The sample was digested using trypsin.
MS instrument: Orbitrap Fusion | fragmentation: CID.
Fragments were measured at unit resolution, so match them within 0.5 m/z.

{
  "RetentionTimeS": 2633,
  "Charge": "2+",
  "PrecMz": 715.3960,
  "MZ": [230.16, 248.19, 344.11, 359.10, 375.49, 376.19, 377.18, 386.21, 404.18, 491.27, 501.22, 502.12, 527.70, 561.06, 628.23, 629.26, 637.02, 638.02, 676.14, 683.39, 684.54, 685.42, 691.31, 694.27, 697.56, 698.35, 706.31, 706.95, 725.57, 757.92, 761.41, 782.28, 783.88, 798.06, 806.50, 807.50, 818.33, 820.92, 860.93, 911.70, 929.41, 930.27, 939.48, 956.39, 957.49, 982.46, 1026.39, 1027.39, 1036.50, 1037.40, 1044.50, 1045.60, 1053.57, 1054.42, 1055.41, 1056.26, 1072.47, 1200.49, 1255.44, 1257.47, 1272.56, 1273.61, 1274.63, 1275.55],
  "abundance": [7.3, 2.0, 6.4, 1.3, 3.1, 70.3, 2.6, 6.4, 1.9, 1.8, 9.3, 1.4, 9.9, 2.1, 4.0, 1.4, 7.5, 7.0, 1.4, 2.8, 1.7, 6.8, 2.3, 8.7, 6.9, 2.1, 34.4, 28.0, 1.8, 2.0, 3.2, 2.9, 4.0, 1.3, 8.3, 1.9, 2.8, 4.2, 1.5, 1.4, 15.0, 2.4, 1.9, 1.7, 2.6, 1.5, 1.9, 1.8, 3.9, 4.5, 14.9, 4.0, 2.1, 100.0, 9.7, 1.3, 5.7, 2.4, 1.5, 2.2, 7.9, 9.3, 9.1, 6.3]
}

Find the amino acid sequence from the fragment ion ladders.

Precursor record: m/z 715.3960 | charge 2+ | neutral mass 1428.777 Da.

From a start of water plus a proton (19.018), the y ions read from the C-terminal end:
y1 376.19: +357.17 = K(+229.16)
y2 491.27: +115.08 = D
y? 782.28: +291.01 = maybe C(+57.02) + M, or Q + Y; order not shown
y? 929.41: +147.13 = F
y? 1044.50: +115.09 = D
Delta mass, final y ion to intact peptide (MH+): 385.28 = R with the terminal +229.16

b ions read from the N-terminal end; the starting point is a proton (1.007):
b1 386.21: +385.20 = R with the terminal +229.16
b2 501.22: +115.01 = D
b? 1054.42: +553.20 = residues not identified by this step
Taking water and the last b ion from MH+ leaves 357.35 = K(+229.16)

These singly charged ions give only part of the sequence: [TMT6plex]-RDF[291.01 Da]DK[TMT6plex].

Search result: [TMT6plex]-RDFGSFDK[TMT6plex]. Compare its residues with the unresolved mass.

GSF weighs 291.122, for the gap of 291.01.
Its calculated mass is 1428.777 Da, and the precursor gives 1428.777.

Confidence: 99%
Matched peaks: 376.19 [y1 +K[TMT6plex]] | 491.27 [y2 +D] | 782.28 [y5 +GSF] | 929.41 [y6 +F] | 1044.50 [y7 +D] | 386.21 [b1 +[TMT6plex]-R] | 501.22 [b2 +D] | 1054.42 [b7] | 527.70 [b7++] | 1036.50 [b7-H2O] | 1037.40 [b7-NH3] | 706.31 [prec-H2O++] | 377.18 [y1 iso1] | 502.12 [b2 iso1] | 930.27 [y6 iso1] | 1045.60 [y7 iso1] | 1055.41 [b7 iso1]